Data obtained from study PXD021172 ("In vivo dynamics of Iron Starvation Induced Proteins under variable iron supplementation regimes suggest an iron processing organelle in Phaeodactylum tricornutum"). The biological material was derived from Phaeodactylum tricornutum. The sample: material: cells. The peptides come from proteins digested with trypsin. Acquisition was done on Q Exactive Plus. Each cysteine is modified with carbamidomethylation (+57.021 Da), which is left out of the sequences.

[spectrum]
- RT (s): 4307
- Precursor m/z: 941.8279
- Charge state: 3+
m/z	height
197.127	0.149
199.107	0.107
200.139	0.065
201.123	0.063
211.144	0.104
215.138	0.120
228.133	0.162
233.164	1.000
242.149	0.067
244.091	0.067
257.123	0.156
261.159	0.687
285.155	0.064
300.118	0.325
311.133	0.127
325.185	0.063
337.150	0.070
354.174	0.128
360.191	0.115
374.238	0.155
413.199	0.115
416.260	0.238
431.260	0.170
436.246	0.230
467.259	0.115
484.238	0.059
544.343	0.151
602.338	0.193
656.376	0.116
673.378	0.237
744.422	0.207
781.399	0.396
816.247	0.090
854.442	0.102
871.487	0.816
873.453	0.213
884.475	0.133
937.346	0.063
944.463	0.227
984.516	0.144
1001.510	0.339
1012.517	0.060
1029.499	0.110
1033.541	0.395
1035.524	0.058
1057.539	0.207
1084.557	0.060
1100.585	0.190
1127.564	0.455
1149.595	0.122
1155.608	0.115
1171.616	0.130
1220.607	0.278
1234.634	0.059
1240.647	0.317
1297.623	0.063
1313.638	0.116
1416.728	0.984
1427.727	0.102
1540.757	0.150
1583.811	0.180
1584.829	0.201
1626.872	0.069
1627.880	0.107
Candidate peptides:
1. TAVRIN[Deamidated]VEQDLPSDLAVQEAAWGLAR, probability 40%
Measured neutral mass: 2822.462 Da
Matched peaks:
416.260	y4
602.338	y5
673.378	y6
873.453	y8
1001.510	y9
1100.585	y10
1171.616	y11
1583.811	y15
1084.557	y20++
656.376	b6
884.475	b8
1127.564	b10
1240.647	b11
242.149	int. GLA
300.118	int. PSD
413.199	int. DLPS
484.238	int. PSDLA